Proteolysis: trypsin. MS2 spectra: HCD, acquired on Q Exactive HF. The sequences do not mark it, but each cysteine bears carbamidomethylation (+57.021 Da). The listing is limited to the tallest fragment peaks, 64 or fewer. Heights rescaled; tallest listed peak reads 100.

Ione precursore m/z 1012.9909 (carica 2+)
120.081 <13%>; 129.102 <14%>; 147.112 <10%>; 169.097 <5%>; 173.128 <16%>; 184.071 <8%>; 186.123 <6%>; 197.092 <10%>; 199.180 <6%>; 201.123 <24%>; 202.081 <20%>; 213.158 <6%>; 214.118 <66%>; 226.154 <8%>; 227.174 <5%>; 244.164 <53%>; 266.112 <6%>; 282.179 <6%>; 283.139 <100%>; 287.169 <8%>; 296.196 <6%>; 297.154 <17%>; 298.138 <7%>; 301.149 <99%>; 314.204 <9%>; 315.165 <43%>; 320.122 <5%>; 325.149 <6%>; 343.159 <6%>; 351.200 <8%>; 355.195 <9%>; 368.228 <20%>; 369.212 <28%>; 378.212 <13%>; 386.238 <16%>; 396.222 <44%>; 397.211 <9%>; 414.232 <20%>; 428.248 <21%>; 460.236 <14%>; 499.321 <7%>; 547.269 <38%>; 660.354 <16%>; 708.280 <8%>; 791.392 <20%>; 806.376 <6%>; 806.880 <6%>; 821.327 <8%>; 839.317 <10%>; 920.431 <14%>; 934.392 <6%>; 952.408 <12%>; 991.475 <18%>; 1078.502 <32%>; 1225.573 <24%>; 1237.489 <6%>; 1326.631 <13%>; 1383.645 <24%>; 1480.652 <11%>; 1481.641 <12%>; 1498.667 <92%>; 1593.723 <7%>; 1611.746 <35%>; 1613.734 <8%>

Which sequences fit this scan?
  VNSLLN[Deamidated]GTFSAEMLSSEPK (99%)

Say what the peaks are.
[(120.081, "F immonium"), (129.102, "y1-H2O"), (147.112, "y1"), (173.128, "int(SL-CO)"), (184.071, "int(NS-H2O)"), (186.123, "a2"), (197.092, "b2-NH3"), (199.180, "int(LL-CO)"), (201.123, "int(SL)"), (202.081, "int(NS)"), (214.118, "b2"), (226.154, "y2-H2O"), (227.174, "int(LL)"), (244.164, "y2"), (283.139, "b3-H2O"), (296.196, "int(SLL-H2O)"), (297.154, "int(NSL-H2O)"), (301.149, "b3"), (314.204, "int(SLL)"), (315.165, "int(NSL)"), (355.195, "y3-H2O"), (386.238, "a4"), (396.222, "b4-H2O"), (414.232, "b4"), (428.248, "int(NSLL)"), (460.236, "y4"), (547.269, "y5"), (660.354, "y6"), (791.392, "y7"), (806.376, "y15++"), (806.880, "y15++ isotope"), (920.431, "y8"), (991.475, "y9"), (1078.502, "y10"), (1225.573, "y11"), (1326.631, "y12"), (1383.645, "y13"), (1480.652, "y14-H2O"), (1481.641, "y14-NH3"), (1498.667, "y14"), (1611.746, "y15")]